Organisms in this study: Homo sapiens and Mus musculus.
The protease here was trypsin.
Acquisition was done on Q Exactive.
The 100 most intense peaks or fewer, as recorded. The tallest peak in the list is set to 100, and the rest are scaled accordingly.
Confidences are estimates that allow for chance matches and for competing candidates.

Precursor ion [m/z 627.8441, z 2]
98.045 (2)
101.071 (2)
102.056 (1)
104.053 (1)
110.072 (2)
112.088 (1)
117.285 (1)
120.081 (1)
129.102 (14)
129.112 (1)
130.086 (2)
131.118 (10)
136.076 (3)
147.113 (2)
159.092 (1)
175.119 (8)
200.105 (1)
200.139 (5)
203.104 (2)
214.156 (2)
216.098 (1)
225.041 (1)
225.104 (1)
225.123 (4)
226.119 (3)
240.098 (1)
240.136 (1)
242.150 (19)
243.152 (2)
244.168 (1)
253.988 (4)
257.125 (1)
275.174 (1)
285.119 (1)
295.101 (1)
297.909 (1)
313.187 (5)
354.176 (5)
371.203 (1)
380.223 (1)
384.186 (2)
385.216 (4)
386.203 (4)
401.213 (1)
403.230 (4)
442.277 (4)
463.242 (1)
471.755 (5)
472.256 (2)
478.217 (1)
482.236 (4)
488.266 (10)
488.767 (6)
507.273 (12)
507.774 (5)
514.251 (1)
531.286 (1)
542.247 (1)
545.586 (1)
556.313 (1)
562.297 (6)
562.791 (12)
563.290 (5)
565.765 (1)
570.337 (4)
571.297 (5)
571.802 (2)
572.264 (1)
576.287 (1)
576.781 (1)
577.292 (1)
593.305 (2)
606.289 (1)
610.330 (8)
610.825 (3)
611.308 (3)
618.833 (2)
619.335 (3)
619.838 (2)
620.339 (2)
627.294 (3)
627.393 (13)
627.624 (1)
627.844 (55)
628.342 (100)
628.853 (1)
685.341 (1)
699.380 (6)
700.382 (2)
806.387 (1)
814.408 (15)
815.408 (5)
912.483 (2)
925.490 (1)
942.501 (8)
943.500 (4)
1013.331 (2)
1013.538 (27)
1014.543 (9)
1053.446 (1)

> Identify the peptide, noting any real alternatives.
{"LQAKDEQGPIR": "99%"}

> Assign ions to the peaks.
627.84 precursor(2+), 1013.54 y9, 242.15 b2, 814.41 y7, 562.79 y10-NH3(2+), 507.27 y9(2+), 1014.54 y9 isotope, 942.50 y8, 175.12 y1, 562.30 y10-H2O(2+), 699.38 y6, 313.19 b3, 571.30 y10(2+), 471.76 y8(2+), 815.41 y7 isotope, 200.14 int(AK), 507.77 y9(2+) isotope, 563.29 y10-NH3(2+) isotope, 225.12 b2-NH3, 442.28 y4, 570.34 y5, 943.50 y8 isotope, 619.34 precursor-NH3(2+), 618.83 precursor-H2O(2+), 571.80 y10(2+) isotope, 101.07 imm Q, 472.26 y8(2+) isotope, 620.34 precursor-NH3(2+) 2nd isotope, 700.38 y6 isotope, 214.16 a2, 243.15 b2 isotope, 619.84 precursor-NH3(2+) isotope, 102.06 imm E, 556.31 b5, 463.24 y8-NH3(2+), 200.11 int(QA), 112.09 imm R-NH3

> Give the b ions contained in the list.
b2, b3 and b5.

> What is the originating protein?
N-terminal kinase-like protein (SCYL1, Q96KG9, Homo sapiens), residues 435 to 445.

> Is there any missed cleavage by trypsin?
missed=1; after K4.